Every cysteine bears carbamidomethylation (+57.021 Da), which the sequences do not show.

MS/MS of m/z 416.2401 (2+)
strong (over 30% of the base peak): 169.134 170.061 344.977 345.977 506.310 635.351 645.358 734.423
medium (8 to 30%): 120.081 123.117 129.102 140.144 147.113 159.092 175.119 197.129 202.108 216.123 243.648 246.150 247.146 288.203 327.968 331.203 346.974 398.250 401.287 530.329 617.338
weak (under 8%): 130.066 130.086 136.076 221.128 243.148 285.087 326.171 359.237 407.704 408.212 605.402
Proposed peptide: PVEFALR
Confidence: 99%
Modified residues: none | Calculated monoisotopic mass: 830.4650 Da | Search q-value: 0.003
Fragment annotation: Imm-F 120.08; a2 169.13; y1 175.12; b2 197.13; y2 288.20; b3 326.17; y3 359.24; y4 506.31; y5-H2O 617.34; y5 635.35; y6 734.42

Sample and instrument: The proteins were cleaved with trypsin. Note that the data were acquired on LTQ Orbitrap Elite with HCD fragmentation.